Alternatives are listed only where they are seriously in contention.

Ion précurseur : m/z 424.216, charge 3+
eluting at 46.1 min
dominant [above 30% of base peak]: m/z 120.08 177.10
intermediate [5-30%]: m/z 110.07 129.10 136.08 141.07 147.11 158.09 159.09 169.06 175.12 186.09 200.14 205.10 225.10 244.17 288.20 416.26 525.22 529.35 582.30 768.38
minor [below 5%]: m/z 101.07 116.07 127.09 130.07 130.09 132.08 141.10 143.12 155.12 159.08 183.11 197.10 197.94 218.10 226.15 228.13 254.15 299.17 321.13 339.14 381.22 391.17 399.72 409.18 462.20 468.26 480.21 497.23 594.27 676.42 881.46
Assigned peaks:
  110.07 Imm-H
  120.08 Imm-F
  129.10 y1-H2O
  130.09 y1-NH3
  147.11 y1
  158.09 int AN-CO
  159.09 Imm-W
  177.10 a2
  186.09 int AN
  197.10 int SH-CO
  200.14 int NI-CO
  205.10 b2
  225.10 int SH
  226.15 y2-H2O
  228.13 int NI
  244.17 y2
  299.17 int ANI
  321.13 int NSH-H2O
  339.14 int NSH
  381.22 y3
  468.26 y4
  525.22 int WNSH
  582.30 y5
  768.38 y6
  881.46 y7
Candidates, best first: {"GFANIWNSHPK": 0.99}
Modifications: none
Formula: C59H83N17O15
Intensity explained: 79%
Bond coverage: 8 of 10
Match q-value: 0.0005
Source protein: Small ribosomal subunit protein uS14 (DPMN_088642, A0A9D4KWK6)
Position in protein: 2-12
Organism: Dreissena polymorpha
Neutral mass: 1269.626 Da
Residues whose order the peaks leave open: G1-F2, A3-N4

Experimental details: Origin (species): Dreissena polymorpha. Digestion: trypsin. What were the spectra measured on? Q Exactive HF.